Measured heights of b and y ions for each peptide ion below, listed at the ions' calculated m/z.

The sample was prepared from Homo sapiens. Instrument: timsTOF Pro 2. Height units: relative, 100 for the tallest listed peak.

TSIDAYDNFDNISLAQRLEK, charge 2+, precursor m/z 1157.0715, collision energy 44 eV
BEGIN PEAKS
[673.399,16] (y5)
[744.436,100] (y6)
[766.325,75] (b7)
[857.520,12] (y7)
[944.552,89] (y8)
[1142.464,49] (b10)
[1171.679,14] (y10)
[1286.706,41] (y11)
END PEAKS

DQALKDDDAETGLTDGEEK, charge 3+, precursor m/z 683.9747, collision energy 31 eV
BEGIN PEAKS
[244.093,20] (b2)
[315.130,30] (b3)
[424.703,28] (y8^2)
[428.214,19] (b4)
[451.199,47] (b8^2)
[462.219,59] (y4)
[475.227,36] (y9^2)
[486.717,36] (b9^2)
[539.749,27] (y10^2)
[551.238,33] (b10^2)
[556.309,13] (b5)
[575.267,31] (y11^2)
[577.246,34] (y5)
[601.762,22] (b11^2)
[630.273,54] (b12^2)
[671.336,15] (b6)
[678.294,59] (y6)
[686.815,35] (b13^2)
[737.339,48] (b14^2)
[786.363,6] (b7)
[791.378,100] (y7)
[811.855,30] (y15^2)
[848.400,32] (y8)
[868.397,22] (y16^2)
[901.390,18] (b8)
[903.916,12] (y17^2)
[949.447,41] (y9)
[972.427,42] (b9)
[1078.490,5] (y10)
[1101.469,32] (b10)
[1259.539,6] (b12)
[1372.623,9] (b13)
END PEAKS

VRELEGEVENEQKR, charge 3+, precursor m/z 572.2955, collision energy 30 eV
BEGIN PEAKS
[256.177,4] (b2)
[303.214,24] (y2)
[337.683,11] (y5^2)
[342.687,16] (b6^2)
[385.219,13] (b3)
[402.204,21] (y6^2)
[407.209,27] (b7^2)
[431.272,14] (y3)
[451.738,21] (y7^2)
[456.743,13] (b8^2)
[498.303,14] (b4)
[516.259,13] (y8^2)
[544.770,16] (y9^2)
[560.315,33] (y4)
[578.286,9] (b10^2)
[609.291,7] (y10^2)
[627.346,6] (b5)
[642.807,5] (b11^2)
[674.358,17] (y5)
[684.367,32] (b6)
[730.355,14] (y12^2)
[770.884,15] (b13^2)
[803.401,55] (y6)
[813.410,100] (b7)
[902.469,22] (y7)
[912.479,24] (b8)
[1031.512,2] (y8)
[1041.521,11] (b9)
[1088.533,12] (y9)
[1155.564,6] (b10)
[1284.607,7] (b11)
END PEAKS

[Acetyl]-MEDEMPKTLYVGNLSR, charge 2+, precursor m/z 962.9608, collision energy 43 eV
BEGIN PEAKS
[546.299,65] (y5)
[547.170,66] (b4)
[678.211,31] (b5)
[808.431,26] (y7)
[921.515,35] (y8)
[1117.490,100] (b9)
[1247.711,14] (y11)
[1379.622,32] (b11)
END PEAKS

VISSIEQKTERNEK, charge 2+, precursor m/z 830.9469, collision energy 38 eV
BEGIN PEAKS
[776.390,56] (y6)
[885.504,44] (b8)
[1115.594,67] (b10)
[1161.586,22] (y9)
[1274.670,91] (y10)
[1448.734,100] (y12)
END PEAKS

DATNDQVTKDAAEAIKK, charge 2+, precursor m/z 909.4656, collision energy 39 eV
BEGIN PEAKS
[275.208,74] (y2)
[459.329,49] (y4)
[517.189,100] (b5)
[588.372,88] (y5)
[659.409,62] (y6)
[730.446,14] (y7)
[744.316,82] (b7)
[845.364,94] (b8)
[845.473,83] (y8)
[973.458,60] (b9)
[973.568,29] (y9)
[1074.615,14] (y10)
[1088.485,62] (b10)
[1173.684,53] (y11)
[1230.560,13] (b12)
[1416.769,26] (y13)
END PEAKS

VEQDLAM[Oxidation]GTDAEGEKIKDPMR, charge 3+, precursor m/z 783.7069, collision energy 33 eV
BEGIN PEAKS
[357.177,65] (b3)
[403.212,58] (y3)
[472.204,31] (b4)
[585.288,79] (b5)
[745.369,100] (y13^2)
[773.880,23] (y14^2)
[803.360,22] (b7)
[847.398,46] (y15^2)
[882.916,28] (y16^2)
[939.458,22] (y17^2)
[996.972,76] (y18^2)
[1061.001,30] (y19^2)
END PEAKS

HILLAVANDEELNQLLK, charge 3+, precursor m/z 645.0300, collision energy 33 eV
BEGIN PEAKS
[251.150,32] (b2)
[260.197,29] (y2)
[364.234,19] (b3)
[373.281,22] (y3)
[477.318,25] (b4)
[501.340,26] (y4)
[548.355,98] (b5)
[551.293,28] (y9^2)
[615.382,48] (y5)
[647.424,87] (b6)
[659.854,27] (b12^2)
[716.875,25] (b13^2)
[718.461,83] (b7)
[728.466,100] (y6)
[780.904,24] (b14^2)
[832.504,47] (b8)
[857.509,70] (y7)
[947.531,24] (b9)
[986.552,21] (y8)
[1076.573,15] (b10)
[1101.579,37] (y9)
[1205.616,11] (b11)
[1215.622,12] (y10)
[1286.659,17] (y11)
[1318.700,22] (b12)
[1385.727,19] (y12)
[1456.764,5] (y13)
END PEAKS

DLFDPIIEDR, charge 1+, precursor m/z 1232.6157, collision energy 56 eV
BEGIN PEAKS
[290.146,65] (y2)
[491.214,51] (b4)
[701.350,20] (b6)
[742.409,100] (y6)
[814.435,11] (b7)
[857.436,48] (y7)
[943.477,23] (b8)
[1117.589,10] (y9)
END PEAKS

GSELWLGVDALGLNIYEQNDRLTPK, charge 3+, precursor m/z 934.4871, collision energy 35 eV
BEGIN PEAKS
[274.103,28] (b3)
[345.213,47] (y3)
[387.187,56] (b4)
[573.267,71] (b5)
[614.398,43] (y5)
[686.351,78] (b6)
[743.372,46] (b7)
[745.884,49] (y12^2)
[830.936,100] (y14^2)
[842.441,32] (b8)
[843.468,37] (y7)
[887.478,42] (y15^2)
[922.997,40] (y16^2)
[957.468,33] (b9)
[980.510,51] (y17^2)
[1028.505,18] (b10)
[1030.045,28] (y18^2)
[1058.555,50] (y19^2)
[1115.097,54] (y20^2)
[1141.589,36] (b11)
[1208.137,49] (y21^2)
[1311.694,33] (b13)
END PEAKS